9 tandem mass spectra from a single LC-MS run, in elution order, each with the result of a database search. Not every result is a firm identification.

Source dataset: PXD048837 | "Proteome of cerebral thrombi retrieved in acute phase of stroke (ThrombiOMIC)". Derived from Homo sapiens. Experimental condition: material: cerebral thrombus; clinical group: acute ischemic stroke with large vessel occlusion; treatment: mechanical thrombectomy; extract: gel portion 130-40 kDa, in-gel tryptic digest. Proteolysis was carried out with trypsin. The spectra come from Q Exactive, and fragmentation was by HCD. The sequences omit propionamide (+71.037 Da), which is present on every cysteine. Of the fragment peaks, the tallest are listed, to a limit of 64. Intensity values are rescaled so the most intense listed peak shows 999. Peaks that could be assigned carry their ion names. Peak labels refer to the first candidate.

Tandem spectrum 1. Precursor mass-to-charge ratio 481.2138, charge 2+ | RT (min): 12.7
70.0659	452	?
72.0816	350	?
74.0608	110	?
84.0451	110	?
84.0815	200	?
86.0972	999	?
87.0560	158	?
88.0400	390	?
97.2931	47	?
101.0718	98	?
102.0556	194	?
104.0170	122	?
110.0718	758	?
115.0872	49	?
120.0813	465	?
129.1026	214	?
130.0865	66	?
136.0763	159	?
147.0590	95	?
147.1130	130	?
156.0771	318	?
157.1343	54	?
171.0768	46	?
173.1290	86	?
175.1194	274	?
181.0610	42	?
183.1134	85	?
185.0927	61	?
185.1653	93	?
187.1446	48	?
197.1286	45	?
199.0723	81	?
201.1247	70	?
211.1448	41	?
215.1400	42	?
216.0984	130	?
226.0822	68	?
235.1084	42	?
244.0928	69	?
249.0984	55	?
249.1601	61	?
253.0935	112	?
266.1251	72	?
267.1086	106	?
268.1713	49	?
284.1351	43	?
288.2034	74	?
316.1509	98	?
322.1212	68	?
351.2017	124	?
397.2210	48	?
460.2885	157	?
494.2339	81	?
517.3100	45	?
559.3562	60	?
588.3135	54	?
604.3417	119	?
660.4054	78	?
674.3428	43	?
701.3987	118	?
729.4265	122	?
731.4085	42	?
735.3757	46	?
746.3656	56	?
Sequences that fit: unassigned

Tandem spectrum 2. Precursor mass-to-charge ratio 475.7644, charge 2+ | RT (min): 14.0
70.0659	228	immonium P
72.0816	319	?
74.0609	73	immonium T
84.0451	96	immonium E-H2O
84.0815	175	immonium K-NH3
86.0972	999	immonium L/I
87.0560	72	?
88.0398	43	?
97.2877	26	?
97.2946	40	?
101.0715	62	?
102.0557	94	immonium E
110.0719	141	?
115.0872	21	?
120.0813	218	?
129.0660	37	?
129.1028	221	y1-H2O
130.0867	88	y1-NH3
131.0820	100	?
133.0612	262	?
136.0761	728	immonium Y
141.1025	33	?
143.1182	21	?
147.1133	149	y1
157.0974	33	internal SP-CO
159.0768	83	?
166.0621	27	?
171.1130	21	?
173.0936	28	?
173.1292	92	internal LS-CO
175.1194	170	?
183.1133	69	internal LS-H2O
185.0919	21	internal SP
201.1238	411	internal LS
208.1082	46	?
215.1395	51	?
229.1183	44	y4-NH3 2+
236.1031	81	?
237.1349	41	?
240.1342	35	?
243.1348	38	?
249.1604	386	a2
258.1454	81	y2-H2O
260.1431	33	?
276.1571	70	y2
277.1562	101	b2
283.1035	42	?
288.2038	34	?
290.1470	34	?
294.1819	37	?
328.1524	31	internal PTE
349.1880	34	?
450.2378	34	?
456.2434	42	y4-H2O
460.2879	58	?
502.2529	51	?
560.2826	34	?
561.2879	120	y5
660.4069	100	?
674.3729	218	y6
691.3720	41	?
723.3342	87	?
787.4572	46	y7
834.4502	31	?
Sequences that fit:
#1 YLLSPTEK: 0.99
PTMs: none
Formula: C44H71N9O14
Protein match: Syntaxin-binding protein 2 (STXBP2, Q15833)
Species: Homo sapiens

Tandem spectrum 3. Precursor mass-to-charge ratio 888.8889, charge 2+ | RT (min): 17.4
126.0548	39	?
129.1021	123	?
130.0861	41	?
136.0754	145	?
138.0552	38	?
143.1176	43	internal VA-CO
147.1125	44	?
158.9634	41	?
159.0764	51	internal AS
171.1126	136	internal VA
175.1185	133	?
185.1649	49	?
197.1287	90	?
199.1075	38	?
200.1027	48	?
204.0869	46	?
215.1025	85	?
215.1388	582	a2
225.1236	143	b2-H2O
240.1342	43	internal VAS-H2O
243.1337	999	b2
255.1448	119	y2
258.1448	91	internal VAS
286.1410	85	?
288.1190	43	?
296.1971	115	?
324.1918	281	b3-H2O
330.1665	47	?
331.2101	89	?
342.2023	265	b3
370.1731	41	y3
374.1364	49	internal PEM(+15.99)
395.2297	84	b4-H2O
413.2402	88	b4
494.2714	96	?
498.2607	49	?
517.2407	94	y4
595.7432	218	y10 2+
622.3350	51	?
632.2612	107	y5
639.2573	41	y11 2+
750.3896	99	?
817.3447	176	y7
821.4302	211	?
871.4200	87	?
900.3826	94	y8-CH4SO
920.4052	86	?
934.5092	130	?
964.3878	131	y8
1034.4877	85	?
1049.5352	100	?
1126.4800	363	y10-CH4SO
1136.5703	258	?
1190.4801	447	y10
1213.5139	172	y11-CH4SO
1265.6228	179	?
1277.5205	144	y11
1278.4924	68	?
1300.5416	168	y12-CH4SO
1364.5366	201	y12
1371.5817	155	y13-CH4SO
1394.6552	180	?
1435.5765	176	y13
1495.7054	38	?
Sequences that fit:
#1 ELVASSPEM(+15.99)GQDFDHV: 0.99
PTMs: oxidation on M9
Formula: C75H113N19O29S
Protein match: Spectrin beta chain, erythrocytic (SPTB, P11277)
Species: Homo sapiens

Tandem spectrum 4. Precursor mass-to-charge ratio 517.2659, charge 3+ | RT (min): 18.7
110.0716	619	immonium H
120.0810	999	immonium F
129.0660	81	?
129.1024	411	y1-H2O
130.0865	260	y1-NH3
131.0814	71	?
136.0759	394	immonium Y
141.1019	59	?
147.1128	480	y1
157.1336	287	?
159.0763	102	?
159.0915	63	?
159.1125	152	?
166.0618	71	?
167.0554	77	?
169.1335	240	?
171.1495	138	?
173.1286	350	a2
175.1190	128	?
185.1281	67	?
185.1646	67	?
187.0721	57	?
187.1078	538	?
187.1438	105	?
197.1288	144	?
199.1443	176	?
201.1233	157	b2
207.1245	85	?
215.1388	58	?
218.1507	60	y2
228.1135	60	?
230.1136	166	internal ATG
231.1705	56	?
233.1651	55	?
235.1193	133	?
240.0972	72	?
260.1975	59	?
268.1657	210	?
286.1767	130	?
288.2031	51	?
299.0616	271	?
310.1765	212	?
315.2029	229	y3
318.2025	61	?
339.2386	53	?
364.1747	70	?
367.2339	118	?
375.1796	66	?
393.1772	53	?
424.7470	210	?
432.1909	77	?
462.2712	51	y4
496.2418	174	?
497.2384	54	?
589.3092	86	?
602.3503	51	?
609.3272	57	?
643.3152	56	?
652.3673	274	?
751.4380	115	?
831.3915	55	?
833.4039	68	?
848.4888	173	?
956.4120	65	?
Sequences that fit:
#1 LSATGHYNPFFPAK: 0.70
#2 something unlisted: 0.30

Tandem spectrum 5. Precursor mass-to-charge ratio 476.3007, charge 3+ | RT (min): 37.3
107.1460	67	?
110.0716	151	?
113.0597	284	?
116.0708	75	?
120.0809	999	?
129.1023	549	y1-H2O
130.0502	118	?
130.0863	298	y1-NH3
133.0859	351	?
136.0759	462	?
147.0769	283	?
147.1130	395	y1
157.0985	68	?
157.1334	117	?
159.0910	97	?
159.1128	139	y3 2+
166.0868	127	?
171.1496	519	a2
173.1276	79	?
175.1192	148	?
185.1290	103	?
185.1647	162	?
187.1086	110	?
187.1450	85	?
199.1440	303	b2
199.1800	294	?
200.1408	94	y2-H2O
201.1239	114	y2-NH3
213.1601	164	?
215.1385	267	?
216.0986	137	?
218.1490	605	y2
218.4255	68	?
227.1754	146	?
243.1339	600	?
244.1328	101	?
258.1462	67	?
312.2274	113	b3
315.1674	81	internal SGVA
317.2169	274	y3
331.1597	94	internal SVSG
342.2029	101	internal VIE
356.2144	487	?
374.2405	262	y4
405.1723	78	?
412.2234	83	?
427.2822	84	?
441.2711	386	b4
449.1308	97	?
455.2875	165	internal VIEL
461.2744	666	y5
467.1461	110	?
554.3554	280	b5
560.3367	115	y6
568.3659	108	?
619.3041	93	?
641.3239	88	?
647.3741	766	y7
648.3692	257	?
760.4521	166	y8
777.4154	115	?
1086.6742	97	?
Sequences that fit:
#1 VVIELLLSVSGVAK: 0.99
PTMs: none
Formula: C66H119N15O19
Protein match: Integrin alpha-6 (ITGA6, P23229)
Species: Homo sapiens

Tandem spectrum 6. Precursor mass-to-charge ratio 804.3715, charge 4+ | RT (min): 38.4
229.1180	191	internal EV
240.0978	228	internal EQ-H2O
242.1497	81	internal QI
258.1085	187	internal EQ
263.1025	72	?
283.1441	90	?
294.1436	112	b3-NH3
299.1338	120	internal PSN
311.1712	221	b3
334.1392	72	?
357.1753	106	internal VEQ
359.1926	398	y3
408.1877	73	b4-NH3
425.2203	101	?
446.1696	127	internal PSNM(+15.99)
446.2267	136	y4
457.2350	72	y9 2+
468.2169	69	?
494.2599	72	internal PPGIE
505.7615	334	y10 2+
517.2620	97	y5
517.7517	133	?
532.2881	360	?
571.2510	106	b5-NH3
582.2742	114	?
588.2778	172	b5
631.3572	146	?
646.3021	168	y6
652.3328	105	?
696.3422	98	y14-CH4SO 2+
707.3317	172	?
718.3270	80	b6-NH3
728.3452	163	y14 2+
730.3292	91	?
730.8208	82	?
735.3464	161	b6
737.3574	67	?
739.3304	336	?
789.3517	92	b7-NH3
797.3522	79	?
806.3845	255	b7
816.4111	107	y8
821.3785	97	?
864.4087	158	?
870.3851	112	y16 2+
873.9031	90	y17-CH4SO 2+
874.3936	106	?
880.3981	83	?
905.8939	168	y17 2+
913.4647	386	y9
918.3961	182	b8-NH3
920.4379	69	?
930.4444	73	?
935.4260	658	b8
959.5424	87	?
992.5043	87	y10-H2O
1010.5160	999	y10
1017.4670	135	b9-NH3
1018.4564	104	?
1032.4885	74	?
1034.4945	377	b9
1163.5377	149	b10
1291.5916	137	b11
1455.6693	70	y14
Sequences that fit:
#1 NPVNYFAEVEQIAFDPSNM(+15.99)PPGIEASPDK, carrying a sodium ion in place of a proton (+21.982 Da) at an undetermined site: 0.85
#2 something unlisted: 0.15
Protein match: Catalase (CAT, P04040)
Species: Homo sapiens

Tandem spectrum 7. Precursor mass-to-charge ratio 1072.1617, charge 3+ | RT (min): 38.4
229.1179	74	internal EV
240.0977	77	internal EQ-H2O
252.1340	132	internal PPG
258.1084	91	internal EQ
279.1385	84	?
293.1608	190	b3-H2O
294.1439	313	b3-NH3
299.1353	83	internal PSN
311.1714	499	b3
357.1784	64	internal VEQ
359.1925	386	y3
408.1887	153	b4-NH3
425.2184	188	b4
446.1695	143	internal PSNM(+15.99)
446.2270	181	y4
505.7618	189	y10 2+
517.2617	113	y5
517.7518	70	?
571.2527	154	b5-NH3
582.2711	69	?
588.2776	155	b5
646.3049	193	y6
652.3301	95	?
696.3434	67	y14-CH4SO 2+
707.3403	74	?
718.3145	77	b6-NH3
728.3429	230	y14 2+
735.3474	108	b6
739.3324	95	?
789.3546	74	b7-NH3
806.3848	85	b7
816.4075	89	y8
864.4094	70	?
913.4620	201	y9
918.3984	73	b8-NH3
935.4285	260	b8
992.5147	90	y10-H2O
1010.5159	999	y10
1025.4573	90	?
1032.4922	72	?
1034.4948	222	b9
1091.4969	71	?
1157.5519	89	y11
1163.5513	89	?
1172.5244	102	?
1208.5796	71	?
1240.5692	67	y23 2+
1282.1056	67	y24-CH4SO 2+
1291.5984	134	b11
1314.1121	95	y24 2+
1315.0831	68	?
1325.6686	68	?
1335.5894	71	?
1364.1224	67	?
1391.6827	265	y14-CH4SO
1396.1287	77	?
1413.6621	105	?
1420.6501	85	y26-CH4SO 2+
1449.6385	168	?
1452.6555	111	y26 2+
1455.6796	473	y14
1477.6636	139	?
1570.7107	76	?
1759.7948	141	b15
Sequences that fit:
#1 NPVNYFAEVEQIAFDPSNM(+15.99)PPGIEASPDK and a sodium ion in place of a proton (+21.982 Da), position not fixed by the fragments: 0.90
Protein match: Catalase (CAT, P04040)
Species: Homo sapiens

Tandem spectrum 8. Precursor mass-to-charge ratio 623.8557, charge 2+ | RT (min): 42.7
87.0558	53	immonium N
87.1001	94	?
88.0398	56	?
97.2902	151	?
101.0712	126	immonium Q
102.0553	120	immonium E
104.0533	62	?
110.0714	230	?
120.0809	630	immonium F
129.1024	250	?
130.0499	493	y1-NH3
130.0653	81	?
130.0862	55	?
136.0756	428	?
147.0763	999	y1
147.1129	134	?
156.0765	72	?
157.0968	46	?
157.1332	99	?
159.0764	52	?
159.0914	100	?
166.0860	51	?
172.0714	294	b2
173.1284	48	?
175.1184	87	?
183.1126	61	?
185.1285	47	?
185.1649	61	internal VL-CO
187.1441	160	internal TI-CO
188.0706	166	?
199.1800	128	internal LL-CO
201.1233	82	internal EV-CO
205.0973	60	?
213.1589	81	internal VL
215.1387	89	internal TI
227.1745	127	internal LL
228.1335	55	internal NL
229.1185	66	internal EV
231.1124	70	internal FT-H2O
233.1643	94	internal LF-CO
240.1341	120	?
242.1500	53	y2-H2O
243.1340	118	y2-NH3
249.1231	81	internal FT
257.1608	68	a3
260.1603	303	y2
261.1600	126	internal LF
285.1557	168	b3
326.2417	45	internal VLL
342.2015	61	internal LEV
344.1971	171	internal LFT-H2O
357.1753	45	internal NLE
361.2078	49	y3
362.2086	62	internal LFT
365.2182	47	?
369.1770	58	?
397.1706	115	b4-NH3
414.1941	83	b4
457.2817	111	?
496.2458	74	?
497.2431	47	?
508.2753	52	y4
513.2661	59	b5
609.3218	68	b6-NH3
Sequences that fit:
#1 GNLEVLLFTIQ: 0.99
PTMs: none
Formula: C58H95N13O17

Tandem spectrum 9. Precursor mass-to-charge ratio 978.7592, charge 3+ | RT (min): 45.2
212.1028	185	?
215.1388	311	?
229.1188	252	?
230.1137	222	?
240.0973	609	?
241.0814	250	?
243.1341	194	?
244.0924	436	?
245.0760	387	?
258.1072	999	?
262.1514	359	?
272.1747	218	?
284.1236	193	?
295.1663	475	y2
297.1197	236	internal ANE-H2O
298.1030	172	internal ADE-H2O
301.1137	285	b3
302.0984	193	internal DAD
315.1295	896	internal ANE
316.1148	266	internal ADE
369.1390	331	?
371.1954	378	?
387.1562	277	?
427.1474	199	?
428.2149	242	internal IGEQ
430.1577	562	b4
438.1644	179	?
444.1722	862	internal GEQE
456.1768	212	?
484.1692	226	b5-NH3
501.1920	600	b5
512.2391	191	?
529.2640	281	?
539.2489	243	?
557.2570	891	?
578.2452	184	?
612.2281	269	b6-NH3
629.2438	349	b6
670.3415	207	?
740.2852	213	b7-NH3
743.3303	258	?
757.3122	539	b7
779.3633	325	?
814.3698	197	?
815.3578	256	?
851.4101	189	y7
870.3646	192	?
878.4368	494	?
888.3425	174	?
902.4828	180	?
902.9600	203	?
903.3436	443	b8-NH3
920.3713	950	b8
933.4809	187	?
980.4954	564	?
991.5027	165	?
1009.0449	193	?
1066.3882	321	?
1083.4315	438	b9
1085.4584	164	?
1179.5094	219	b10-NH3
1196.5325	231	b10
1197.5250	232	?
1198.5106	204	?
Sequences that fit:
#1 DANEAQQYYLDADEAEAWIGEQELY: 0.90
PTMs: none
Formula: C129H180N30O49
Protein match: Spectrin beta chain, erythrocytic (SPTB, P11277)
Species: Homo sapiens